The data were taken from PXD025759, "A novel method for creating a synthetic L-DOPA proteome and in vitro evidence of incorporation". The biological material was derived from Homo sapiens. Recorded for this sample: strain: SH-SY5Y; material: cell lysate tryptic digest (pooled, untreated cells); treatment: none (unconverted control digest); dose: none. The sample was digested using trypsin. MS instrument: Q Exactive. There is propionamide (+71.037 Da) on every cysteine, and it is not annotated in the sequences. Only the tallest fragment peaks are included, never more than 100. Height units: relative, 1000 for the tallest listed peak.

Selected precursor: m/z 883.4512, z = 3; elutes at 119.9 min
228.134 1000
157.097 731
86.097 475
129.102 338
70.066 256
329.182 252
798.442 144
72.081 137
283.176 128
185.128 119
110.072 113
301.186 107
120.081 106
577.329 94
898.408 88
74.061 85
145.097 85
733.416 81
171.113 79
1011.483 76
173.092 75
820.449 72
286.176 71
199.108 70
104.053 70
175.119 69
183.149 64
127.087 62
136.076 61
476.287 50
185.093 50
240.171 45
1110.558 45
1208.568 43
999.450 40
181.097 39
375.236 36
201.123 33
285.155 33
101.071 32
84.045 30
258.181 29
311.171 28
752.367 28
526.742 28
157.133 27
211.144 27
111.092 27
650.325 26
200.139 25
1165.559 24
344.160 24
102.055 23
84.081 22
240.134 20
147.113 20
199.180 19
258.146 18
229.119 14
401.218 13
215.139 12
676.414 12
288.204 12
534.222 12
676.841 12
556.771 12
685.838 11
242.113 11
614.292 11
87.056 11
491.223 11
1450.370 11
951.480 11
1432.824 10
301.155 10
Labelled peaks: immonium P 70.07; immonium V 72.08; immonium T 74.06; immonium L/I 86.10; immonium N 87.06; immonium M 104.05; immonium H 110.07; a1 129.10; immonium Y 136.08; int AT-CO 145.10; b1 157.10; int TP-CO 171.11; int AT 173.09; y1 175.12; int TP-H2O 181.10; int TP 199.11; a2 200.14; int VT 201.12; b2 228.13; int DL 229.12; int VSA-H2O 240.13; int VSA 258.15; y2 288.20; a3 301.19; b3-H2O 311.17; b3 329.18; y3 375.24; y4 476.29; int PTYGD 534.22; y5 577.33; y7 733.42; y8 820.45; y9 951.48; b11-H2O 1208.57
Putative peptide: [Carbamyl]-LATPTYGDLNHLVSATMSGVTTSLR
Probability correct: 40%
Also possible: none found